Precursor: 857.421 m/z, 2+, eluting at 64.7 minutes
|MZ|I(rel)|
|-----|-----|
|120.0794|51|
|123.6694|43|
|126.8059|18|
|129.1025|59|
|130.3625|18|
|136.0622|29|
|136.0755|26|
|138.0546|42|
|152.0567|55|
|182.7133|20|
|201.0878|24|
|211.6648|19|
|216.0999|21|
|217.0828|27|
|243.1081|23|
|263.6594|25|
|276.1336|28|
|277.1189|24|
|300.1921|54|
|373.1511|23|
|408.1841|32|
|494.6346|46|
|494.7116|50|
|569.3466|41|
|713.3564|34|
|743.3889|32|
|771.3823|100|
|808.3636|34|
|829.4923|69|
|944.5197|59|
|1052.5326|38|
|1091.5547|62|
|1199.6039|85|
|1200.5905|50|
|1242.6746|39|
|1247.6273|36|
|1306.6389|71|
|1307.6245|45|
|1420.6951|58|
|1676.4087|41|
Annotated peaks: 408.1841 is y3 +NQF | 569.3466 is b5 | 829.4923 is b7 +FL | 944.5197 is b8 +D | 1091.5547 is b9 +M[+15.9949] | 1306.6389 is b11 +SQ | 1420.6951 is b12 +N | 276.1336 is y2-H2O | 277.1189 is y2-NH3 | 120.0794 is immonium F
Best match: LADLRFLDM[+15.9949]SQNQF, probability 90%
Modified residues: oxidation on M9; Formula: C75H116N20O24S; Theoretical neutral mass: 1712.8192 Da; Share of listed intensity explained: 30%; Backbone bonds with an ion: 6 of 13; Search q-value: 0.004; Source protein: Transforming growth factor beta activator LRRC33 (NRROS, Q86YC3); Observed mass: 1712.827 Da; Order not fixed by the main ion series: L1-R5, F6-L7, S10-Q11, Q13-F14

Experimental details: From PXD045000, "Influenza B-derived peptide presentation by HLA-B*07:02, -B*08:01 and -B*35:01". Taxonomy: Homo sapiens. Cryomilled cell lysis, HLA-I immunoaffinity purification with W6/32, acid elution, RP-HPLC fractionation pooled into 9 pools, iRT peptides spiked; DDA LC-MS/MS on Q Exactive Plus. Sample details: strain: C1R.B*35:01; material: B-lymphoblastoid cells; genotype: transfected with HLA-B*35:01; treatment: uninfected; extract: HLA class I peptides immunopurified with W6/32 antibody; fraction: pool 8. The spectra come from peptides that were not subjected to protease digestion.